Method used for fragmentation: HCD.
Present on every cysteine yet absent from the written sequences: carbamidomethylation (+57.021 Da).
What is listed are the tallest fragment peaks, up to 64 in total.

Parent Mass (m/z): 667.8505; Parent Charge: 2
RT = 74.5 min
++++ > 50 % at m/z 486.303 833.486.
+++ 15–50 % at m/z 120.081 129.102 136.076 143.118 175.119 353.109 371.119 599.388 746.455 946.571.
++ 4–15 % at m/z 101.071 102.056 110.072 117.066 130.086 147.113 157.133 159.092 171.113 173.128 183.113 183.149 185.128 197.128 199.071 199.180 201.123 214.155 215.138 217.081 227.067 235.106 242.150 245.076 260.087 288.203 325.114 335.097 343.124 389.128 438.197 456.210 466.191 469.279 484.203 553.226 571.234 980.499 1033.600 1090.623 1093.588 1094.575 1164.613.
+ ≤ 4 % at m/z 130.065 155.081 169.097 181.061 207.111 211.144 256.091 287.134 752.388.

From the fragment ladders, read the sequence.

The precursor m/z of 667.8505 at charge 2+ translates to a neutral mass of 1333.686 Da.

y ions read from the C-terminal end; the starting point is water plus a proton (19.018):
y1 175.119: +156.101 = R
y2 288.203: +113.084 = L/I
y4 486.303: +198.100 = perhaps P + T (order unknown)
y5 599.388: +113.085 = L/I
y6 746.455: +147.067 = F
y7 833.486: +87.031 = S
y8 946.571: +113.085 = L/I
y9 1033.600: +87.029 = S
y10 1090.623: +57.023 = G
From the final y ion to the full peptide (MH+): 244.07 = perhaps D + E, or M(+15.99) + P (order unknown)

b fragments, read from the N-terminus, starting with one proton (1.007):
b2 245.076: +244.069 = perhaps D + E, or M(+15.99) + P (order unknown)
b4 389.128: +144.052 = perhaps G + S (order unknown)

Together the steps give [244.069 Da]GSLSFL[198.100 Da]LR, with each open stretch written as its mass. I and L are not distinguished.

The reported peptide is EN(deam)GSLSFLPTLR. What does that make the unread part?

244.069: EN(deam), 244.070 by calculation
198.100: PT, 198.100 by calculation
Whole peptide: calculated 1333.688 Da, measured 1333.686.

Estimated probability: 0.99
What each peak is: 102.056 -> a1 | 120.081 -> imm. F | 173.128 -> internal SL-CO | 175.119 -> y1 | 183.113 -> internal SL-H2O | 183.149 -> internal LP-CO | 197.128 -> internal TL-H2O | 201.123 -> internal SL | 207.111 -> internal SF-CO | 211.144 -> internal LP | 215.138 -> internal TL | 217.081 -> a2 | 227.067 -> b2-H2O | 235.106 -> internal SF | 245.076 -> b2 | 260.087 -> internal N(deam)GS | 288.203 -> y2 | 371.119 -> b4-H2O | 389.128 -> b4 | 469.279 -> y4-NH3 | 484.203 -> b5-H2O | 486.303 -> y4 | 571.234 -> b6-H2O | 599.388 -> y5 | 746.455 -> y6 | 833.486 -> y7 | 946.571 -> y8 | 1033.600 -> y9 | 1090.623 -> y10